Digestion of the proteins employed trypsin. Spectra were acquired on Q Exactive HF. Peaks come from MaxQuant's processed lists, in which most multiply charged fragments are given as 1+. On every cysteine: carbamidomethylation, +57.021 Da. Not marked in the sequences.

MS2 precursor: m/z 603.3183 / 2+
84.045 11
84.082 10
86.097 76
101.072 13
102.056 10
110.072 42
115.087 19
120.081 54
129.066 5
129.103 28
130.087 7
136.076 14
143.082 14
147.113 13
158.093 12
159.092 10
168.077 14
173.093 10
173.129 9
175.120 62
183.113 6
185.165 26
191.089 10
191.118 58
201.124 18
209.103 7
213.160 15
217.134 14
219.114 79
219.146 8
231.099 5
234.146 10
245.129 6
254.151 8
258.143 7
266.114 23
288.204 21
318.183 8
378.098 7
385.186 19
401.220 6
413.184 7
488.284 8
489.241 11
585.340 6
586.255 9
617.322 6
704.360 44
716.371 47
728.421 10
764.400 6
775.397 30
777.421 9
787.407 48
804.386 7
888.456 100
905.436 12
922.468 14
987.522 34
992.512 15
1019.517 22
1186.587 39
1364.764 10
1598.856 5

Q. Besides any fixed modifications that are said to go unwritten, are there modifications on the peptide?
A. The answer is no.

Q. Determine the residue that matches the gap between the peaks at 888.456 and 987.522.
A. Gap of 99.066 observed, consistent with residue mass 99.068 for valine (V).

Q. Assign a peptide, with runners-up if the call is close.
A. AFVTALNAQDR
Certainty: 0.99

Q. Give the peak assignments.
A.
- 888.456: y8
- 219.114: b2
- 86.097: imm L/I
- 175.120: y1
- 191.118: a2
- 120.081: imm F
- 787.407: y7
- 716.371: y6
- 987.522: y9
- 201.124: internal-VT
- 101.072: imm Q
- 158.093: y1-NH3
- 84.045: imm Q-NH3
- 489.241: y4
- 173.093: internal-TA
- 586.255: y5-NH3
- 173.129: internal-VT-CO
- 318.183: b3
- 585.340: b6-H2O
- 183.113: internal-VT-H2O
- 401.220: b4-H2O

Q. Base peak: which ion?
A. The ion y8 accounts for m/z 888.456: the last 8 residues (TALNAQDR), charge 1+.